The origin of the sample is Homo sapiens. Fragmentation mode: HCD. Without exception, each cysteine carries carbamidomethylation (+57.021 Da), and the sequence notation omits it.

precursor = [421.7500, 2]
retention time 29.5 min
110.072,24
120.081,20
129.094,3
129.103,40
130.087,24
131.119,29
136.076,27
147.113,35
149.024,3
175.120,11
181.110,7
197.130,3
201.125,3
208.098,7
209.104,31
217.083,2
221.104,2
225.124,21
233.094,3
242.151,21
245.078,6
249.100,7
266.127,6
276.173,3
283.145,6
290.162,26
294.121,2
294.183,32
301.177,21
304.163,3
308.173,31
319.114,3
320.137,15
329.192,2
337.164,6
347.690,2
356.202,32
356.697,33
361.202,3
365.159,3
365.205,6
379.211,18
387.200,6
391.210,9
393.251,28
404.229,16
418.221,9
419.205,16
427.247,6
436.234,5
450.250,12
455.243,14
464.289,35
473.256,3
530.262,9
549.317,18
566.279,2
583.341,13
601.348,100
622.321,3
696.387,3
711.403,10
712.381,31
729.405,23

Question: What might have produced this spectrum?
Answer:
#1 IQHAVFK - 0.99

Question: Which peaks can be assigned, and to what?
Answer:
147.113 → y1
294.183 → y2
393.251 → y3
464.289 → y4
601.348 → y5
301.177 → y5²⁺
729.405 → y6
365.205 → y6²⁺
242.151 → b2
379.211 → b3
450.250 → b4
549.317 → b5
696.387 → b6
129.103 → y1-H2O
130.087 → y1-NH3
276.173 → y2-H2O
712.381 → y6-NH3
356.697 → y6-NH3²⁺
225.124 → b2-NH3
361.202 → b3-H2O
181.110 → internal-HA-CO
209.104 → internal-HA
266.127 → internal-QH
308.173 → internal-HAV
337.164 → internal-QHA
436.234 → internal-QHAV
455.243 → internal-HAVF
110.072 → H immonium
120.081 → F immonium

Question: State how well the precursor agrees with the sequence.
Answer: The calculated value is m/z 421.7478, and the resulting error is +5.2 ppm.

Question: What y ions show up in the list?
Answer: y1, y2, y3, y4, y5 and y6.

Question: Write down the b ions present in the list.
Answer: b2, b3, b4, b5 and b6.

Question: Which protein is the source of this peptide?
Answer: Signal recognition particle subunit SRP54 (SRP54, P61011), residues 75 to 81.